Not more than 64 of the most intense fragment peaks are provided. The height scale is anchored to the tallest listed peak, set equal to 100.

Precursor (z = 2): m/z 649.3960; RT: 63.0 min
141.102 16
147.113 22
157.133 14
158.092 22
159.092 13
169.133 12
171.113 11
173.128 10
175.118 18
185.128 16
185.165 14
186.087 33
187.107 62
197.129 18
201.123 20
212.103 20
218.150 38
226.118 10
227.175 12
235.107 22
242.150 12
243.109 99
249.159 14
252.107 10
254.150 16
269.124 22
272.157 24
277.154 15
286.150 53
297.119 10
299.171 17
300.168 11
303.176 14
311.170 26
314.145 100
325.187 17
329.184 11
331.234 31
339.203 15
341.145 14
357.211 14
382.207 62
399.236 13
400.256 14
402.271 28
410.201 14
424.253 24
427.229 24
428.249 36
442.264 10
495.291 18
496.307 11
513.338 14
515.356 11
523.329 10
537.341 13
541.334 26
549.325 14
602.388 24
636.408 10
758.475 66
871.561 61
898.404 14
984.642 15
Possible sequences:
- GANAILGVSLAIAK, 0.99
Modifications: none | Theoretical neutral mass: 1296.7765 Da | Mass error: +0.7 ppm | Bond coverage: 10 of 13 | Source protein: Enolase (MMYC01_204193, A0A175W3F4) | Position in protein: 107-120 | Taxon: Madurella mycetomatis | Stretches of unproven order: G1-N3, G7-V8
Ions assigned: b4 (314.15) | b3 (243.11) | y8 (758.48) | y9 (871.56) | a4 (286.15) | y2 (218.15) | y3 (331.23) | y4 (402.27) | b5 (427.23) | y6 (602.39) | y1 (147.11) | y2-NH3 (201.12) | internal-NAI (299.17) | y10 (984.64) | internal-LGVS (357.21) | b5-NH3 (410.20) | a5 (399.24) | y5 (515.36) | b4-NH3 (297.12)

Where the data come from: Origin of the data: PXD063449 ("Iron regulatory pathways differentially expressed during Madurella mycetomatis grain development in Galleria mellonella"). The sample originates from Madurella mycetomatis. Recorded for this sample: strain: MM55; material: mycelia; treatment: iron limitation; time: 7 days; medium: iron-deplete yeast nitrogen base with glucose and glutamine, pH 6.5; extract: SDS lysate, FASP tryptic digest. Proteins were cut into peptides with trypsin. Setup: Q Exactive, HCD.